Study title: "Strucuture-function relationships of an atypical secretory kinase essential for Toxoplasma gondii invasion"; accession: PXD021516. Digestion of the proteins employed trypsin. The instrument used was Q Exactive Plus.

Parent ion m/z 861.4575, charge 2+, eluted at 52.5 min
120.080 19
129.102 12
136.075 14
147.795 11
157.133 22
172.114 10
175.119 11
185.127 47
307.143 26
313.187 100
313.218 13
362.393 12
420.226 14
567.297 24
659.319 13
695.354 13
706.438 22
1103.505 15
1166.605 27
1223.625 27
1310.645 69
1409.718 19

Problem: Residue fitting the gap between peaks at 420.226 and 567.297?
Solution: Observed difference: 147.071. Matching residue: phenylalanine (F). Residue mass: 147.068.

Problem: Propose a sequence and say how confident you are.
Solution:
  ALQVSGPFNIQFIC(+57.02)K, 0.99

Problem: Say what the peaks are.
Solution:
| m/z | ion |
|---|---|
| 120.080 | immonium F |
| 129.102 | y1-H2O |
| 157.133 | a2 |
| 185.127 | b2 |
| 307.143 | y2 |
| 313.187 | b3 |
| 420.226 | y3 |
| 567.297 | y4 |
| 695.354 | y5 |
| 1166.605 | y9 |
| 1223.625 | y10 |
| 1310.645 | y11 |
| 1409.718 | y12 |

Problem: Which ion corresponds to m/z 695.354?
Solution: The ion observed at m/z 695.354 is y5. It represents the last 5 residues (QFICK), charge 1+.

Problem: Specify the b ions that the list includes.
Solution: b2 and b3.

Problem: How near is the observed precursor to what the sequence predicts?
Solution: The error is +2.0 ppm relative to the theoretical m/z of 861.4558.

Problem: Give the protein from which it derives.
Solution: Carbamoylphosphate synthetase (TGGT1_215260, S7UPU1), residues 1386 to 1400.